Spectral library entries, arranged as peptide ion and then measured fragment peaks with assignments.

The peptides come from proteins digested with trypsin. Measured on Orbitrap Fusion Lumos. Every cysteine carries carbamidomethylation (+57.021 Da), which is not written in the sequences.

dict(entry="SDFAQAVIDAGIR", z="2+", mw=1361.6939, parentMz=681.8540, mz=[120.075, 129.101, 130.086, 133.043, 136.075, 141.102, 143.117, 147.112, 169.096, 175.071, 175.118, 185.164, 191.117, 197.128, 199.107, 201.086, 203.065, 215.139, 219.112, 227.102, 235.107, 248.159, 254.150, 266.161, 267.114, 271.176, 284.124, 284.171, 285.101, 285.134, 288.203, 298.139, 304.129, 328.195, 330.132, 332.124, 341.216, 345.224, 347.171, 350.134, 369.178, 372.177, 375.168, 384.151, 398.187, 399.198, 399.232, 409.173, 411.223, 416.261, 421.172, 427.182, 431.240, 443.210, 462.767, 497.249, 498.252, 512.272, 514.255, 522.254, 531.287, 540.266, 546.264, 566.280, 583.307, 593.294, 597.334, 602.257, 611.302, 612.285, 617.305, 620.271, 629.305, 644.372, 654.339, 660.335, 688.345, 708.315, 726.364, 743.441, 772.313, 789.387, 814.475, 924.517, 925.511, 930.456, 931.475, 932.465, 941.465, 942.534, 959.494, 978.530, 1013.572, 1059.497, 1070.516, 1150.593, 1156.557, 1160.632, 1223.674, 1751.850], intensity=[42, 6, 3, 3, 14, 8, 4, 6, 10, 3, 12, 3, 5, 4, 4, 3, 12, 3, 11, 6, 4, 4, 3, 5, 3, 3, 3, 9, 6, 6, 3, 19, 4, 3, 4, 3, 3, 5, 5, 32, 3, 4, 3, 4, 6, 8, 5, 3, 3, 62, 11, 22, 6, 4, 4, 6, 7, 6, 5, 3, 22, 13, 4, 3, 5, 3, 4, 3, 14, 10, 6, 5, 4, 47, 3, 4, 5, 6, 4, 63, 10, 14, 100, 5, 24, 3, 6, 4, 3, 58, 12, 7, 37, 3, 3, 3, 13, 4, 3, 6], annotation=["", "", "", "", "", "", "", "", "", "a2", "y1", "", "FA-CO internal", "", "", "", "b2", "", "FA internal", "", "", "", "", "", "", "y2-NH3", "", "", "", "", "y2", "", "", "y3-NH3", "", "b3-H2O", "", "y3", "FAQ internal", "b3", "", "", "", "", "", "", "y4-NH3", "", "", "y4", "b4", "", "", "", "y9-H2O++", "", "", "", "", "", "y5", "", "", "", "", "", "", "b6-H2O", "", "", "", "b6", "", "y6", "", "", "", "", "", "y7", "", "", "y8", "y9-H2O", "y9-NH3", "", "", "", "", "y9", "", "", "y10", "", "", "", "", "y11", "", ""])
Reliability: 99%

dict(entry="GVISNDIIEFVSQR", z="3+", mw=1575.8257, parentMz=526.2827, mz=[136.074, 147.113, 155.081, 157.134, 158.093, 171.112, 173.128, 175.119, 177.357, 178.267, 183.150, 185.129, 185.164, 187.144, 197.128, 199.072, 199.179, 201.123, 202.084, 207.113, 211.145, 213.159, 215.139, 216.095, 219.150, 226.119, 227.174, 228.095, 228.134, 233.168, 242.150, 243.133, 249.156, 258.089, 260.195, 262.143, 270.179, 294.182, 303.178, 313.064, 313.186, 315.109, 317.108, 317.176, 330.181, 362.215, 373.182, 390.209, 412.172, 418.242, 430.193, 449.721, 489.278, 498.273, 508.243, 543.278, 565.309, 586.287, 636.344, 640.339, 664.375, 678.396, 705.394, 723.431, 747.382, 765.385, 775.396, 800.365, 811.432, 878.471, 879.489, 887.486, 905.510, 942.519, 950.491], intensity=[36, 15, 9, 7, 5, 5, 8, 23, 5, 19, 8, 9, 7, 12, 14, 6, 8, 17, 6, 12, 5, 5, 16, 7, 4, 5, 6, 4, 9, 5, 11, 6, 6, 6, 7, 9, 6, 6, 6, 7, 10, 6, 19, 12, 12, 7, 14, 50, 6, 7, 27, 8, 35, 14, 11, 13, 19, 9, 74, 64, 9, 13, 10, 10, 10, 100, 11, 13, 16, 48, 15, 9, 13, 9, 10], annotation=["", "", "", "", "y1-NH3", "", "", "y1", "", "", "", "", "", "", "", "", "", "", "", "", "", "", "", "", "", "", "", "", "", "", "", "", "", "", "", "", "b3", "", "y2", "", "", "", "SND internal", "", "", "", "y3-NH3", "y3", "", "", "ISND internal", "", "y4", "", "", "", "", "b6", "y5", "", "", "", "", "", "y6-H2O", "y6", "", "", "", "y7", "", "", "", "", ""])
Reliability: 99%

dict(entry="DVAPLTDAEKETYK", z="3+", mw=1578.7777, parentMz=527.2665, mz=[136.074, 141.102, 142.086, 147.113, 169.097, 175.119, 183.149, 187.108, 187.144, 197.129, 201.124, 207.113, 211.145, 215.103, 215.139, 244.093, 244.166, 260.198, 279.135, 282.182, 286.141, 306.160, 310.177, 312.193, 317.176, 331.235, 353.219, 357.159, 368.230, 375.167, 385.151, 385.256, 403.163, 411.225, 424.292, 427.220, 452.288, 470.297, 471.257, 486.301, 498.256, 503.283, 509.243, 517.822, 522.256, 539.329, 540.267, 565.347, 583.356, 627.299, 634.322, 640.300, 651.326, 656.288, 668.362, 674.323, 674.845, 676.367, 682.425, 705.269, 747.402, 748.360, 753.385, 757.340, 769.355, 775.348, 776.309, 779.393, 781.387, 797.402, 810.475, 810.515, 824.413, 844.445, 866.432, 868.435, 884.431, 889.399, 920.407, 925.450, 931.516, 938.422, 939.455, 965.466, 966.458, 983.467, 985.484, 1018.457, 1035.493, 1051.479, 1053.517, 1066.507, 1084.516, 1120.557, 1179.590, 1197.598, 1258.634, 1276.643, 1294.646, 1365.692], intensity=[4, 6, 4, 12, 11, 4, 19, 72, 2, 2, 5, 2, 10, 33, 6, 2, 1, 2, 4, 2, 3, 7, 4, 4, 2, 2, 2, 3, 2, 5, 2, 2, 4, 3, 3, 4, 9, 4, 2, 1, 2, 17, 3, 3, 2, 2, 6, 3, 57, 2, 15, 2, 2, 2, 9, 5, 3, 3, 10, 7, 2, 10, 2, 1, 1, 3, 9, 2, 4, 7, 3, 8, 4, 2, 3, 26, 3, 4, 3, 7, 2, 4, 4, 1, 2, 26, 3, 2, 23, 2, 32, 10, 86, 2, 7, 48, 3, 18, 100, 32], annotation=["imm(Y)", "AP-CO internal", "", "y1", "AP internal", "", "PL-CO internal", "a2", "LT-CO internal", "LT-H2O internal", "", "", "PL internal", "b2", "LT internal", "", "", "", "", "APL internal", "b3", "", "y2", "PLT internal", "", "", "", "", "", "", "", "", "", "y3", "", "PLTD internal", "", "", "", "", "PLTDA internal", "", "", "", "y4-H2O", "", "y4", "", "", "b12-NH3++", "", "", "", "", "y5", "", "", "", "", "", "", "", "", "", "", "", "", "y6-H2O", "", "y6", "", "", "", "", "", "y7", "", "", "", "", "", "", "", "y8-H2O", "", "y8", "", "", "", "", "", "y9-H2O", "y9", "", "y10-H2O", "y10", "", "y11-H2O", "y11", "y12"])
Reliability: 99%

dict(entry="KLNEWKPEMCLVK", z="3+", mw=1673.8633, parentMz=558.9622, mz=[147.113, 159.092, 197.165, 199.108, 214.192, 216.099, 224.176, 225.160, 226.083, 227.103, 228.135, 242.187, 244.094, 246.128, 246.182, 270.161, 274.123, 292.079, 298.156, 315.182, 316.131, 339.204, 356.230, 357.178, 358.144, 359.267, 373.192, 403.112, 405.164, 409.209, 421.122, 427.167, 430.173, 440.250, 457.279, 467.262, 468.248, 485.275, 490.181, 498.237, 504.236, 515.260, 518.175, 519.297, 526.234, 540.252, 543.261, 603.265, 626.332, 627.347, 631.260, 636.314, 637.307, 643.357, 646.271, 650.335, 653.343, 654.330, 671.353, 688.379, 702.336, 730.328, 759.355, 761.367, 765.388, 768.406, 779.381, 782.424, 785.421, 799.447, 832.358, 858.425, 876.433, 891.455, 1004.529, 1025.542, 1075.442, 1139.571, 1156.581, 1173.611, 1185.582, 1188.521, 1190.603, 1288.627, 1301.606, 1302.643, 1316.612, 1384.685, 1401.684, 1412.675, 1416.669, 1429.707, 1433.694, 1546.780, 1657.848, 1674.872], intensity=[8, 7, 3, 2, 1, 1, 2, 1, 1, 6, 3, 2, 6, 1, 4, 2, 2, 2, 5, 4, 1, 2, 1, 6, 5, 2, 2, 1, 3, 2, 1, 1, 7, 2, 1, 1, 5, 4, 2, 1, 1, 1, 8, 4, 1, 3, 2, 5, 4, 2, 12, 1, 1, 8, 2, 14, 2, 8, 10, 2, 3, 9, 3, 2, 2, 1, 13, 1, 1, 7, 1, 4, 100, 1, 14, 4, 2, 3, 7, 5, 2, 3, 8, 2, 2, 2, 8, 2, 7, 2, 3, 4, 13, 14, 7, 16], annotation=["y1", "imm(W)", "", "PE-CO internal", "a2", "NE-CO internal", "b2-H2O", "b2-NH3", "NE-H2O internal", "PE internal", "LN internal", "b2", "NE internal", "CL-CO internal", "y2", "", "CL internal", "MC internal", "", "WK internal", "EW internal", "b3-NH3", "b3", "LNE internal", "PEM internal", "y3", "CLV internal", "EMC-H2O internal", "MCL internal", "", "EMC internal", "", "NEW internal", "", "a4", "b4-H2O", "b4-NH3", "b4", "", "", "MCLV internal", "", "PEMC internal", "y4", "", "", "LNEW internal", "", "", "", "PEMCL internal", "", "", "a5", "", "y5", "b5-H2O", "b5-NH3", "b5", "", "", "PEMCLV internal", "", "y6-H2O", "", "", "y6", "b6-NH3", "", "b6", "", "y7-H2O", "y7", "", "y8", "b8", "", "", "b9", "", "", "", "y9", "a10", "", "", "b10", "", "", "b11-NH3", "y11-NH3", "b11", "y11", "y12", "", "precursor"])
Reliability: 99%

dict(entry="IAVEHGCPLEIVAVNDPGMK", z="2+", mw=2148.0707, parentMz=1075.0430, mz=[171.113, 178.133, 185.128, 195.087, 221.103, 246.098, 249.098, 258.127, 267.108, 270.108, 277.166, 278.153, 284.197, 286.122, 304.133, 324.130, 327.125, 335.175, 340.187, 355.118, 366.177, 376.234, 400.184, 413.239, 414.217, 425.275, 432.228, 437.214, 438.157, 453.270, 456.166, 466.151, 484.161, 494.235, 500.218, 505.277, 522.302, 529.245, 547.253, 550.298, 552.340, 557.238, 565.254, 579.324, 583.230, 607.320, 613.300, 623.377, 624.348, 644.272, 654.267, 661.297, 670.320, 676.335, 694.298, 712.368, 722.445, 739.355, 749.341, 760.367, 767.351, 769.390, 805.334, 807.383, 823.345, 831.403, 840.428, 858.436, 864.404, 868.926, 906.446, 922.408, 930.469, 936.425, 949.490, 951.516, 977.486, 993.446, 1035.493, 1043.556, 1078.534, 1088.522, 1106.530, 1172.590, 1191.614, 1201.603, 1205.599, 1219.610, 1290.681, 1305.625, 1318.684, 1382.733, 1389.715, 1488.787, 1542.770, 1599.791, 1602.829, 1699.835, 1717.862, 1736.848], intensity=[2, 2, 6, 3, 2, 3, 2, 2, 5, 2, 2, 7, 3, 8, 3, 3, 2, 10, 8, 5, 2, 2, 2, 3, 4, 2, 100, 2, 2, 8, 2, 2, 2, 2, 3, 2, 9, 2, 4, 10, 4, 3, 2, 2, 3, 10, 2, 6, 4, 2, 3, 11, 3, 3, 5, 2, 2, 11, 1, 7, 28, 2, 2, 4, 2, 13, 2, 2, 2, 2, 4, 2, 7, 2, 4, 4, 12, 3, 3, 5, 5, 2, 44, 3, 5, 1, 3, 25, 2, 7, 15, 15, 13, 6, 3, 8, 2, 2, 13, 2], annotation=["AV internal", "", "b2", "HG internal", "", "", "EH-H2O internal", "", "EH internal", "DPG internal", "", "y2", "b3", "PGM internal", "", "EHG internal", "", "y3", "PLE internal", "HGC internal", "VEH internal", "", "AVND internal", "b4", "y4-H2O", "", "y4", "AVEH internal", "", "PLEI internal", "", "", "EHGC internal", "", "CPLE internal", "", "a5", "y5-H2O", "y5", "b5", "PLEIV internal", "", "", "a6", "", "b6", "", "PLEIVA internal", "", "y6-NH3", "", "y6", "", "", "", "", "", "a7", "b7-H2O", "y7", "b7", "", "", "", "", "y8", "", "", "b8", "y16++", "", "", "y9", "", "a9", "", "b9", "", "", "y10", "a10", "b10-H2O", "b10", "y11", "a11", "b11-H2O", "", "b11", "a12", "", "b12", "y13", "b13", "b14", "y14", "y15", "b15", "b16-H2O", "b16", "y16"])
Reliability: 99%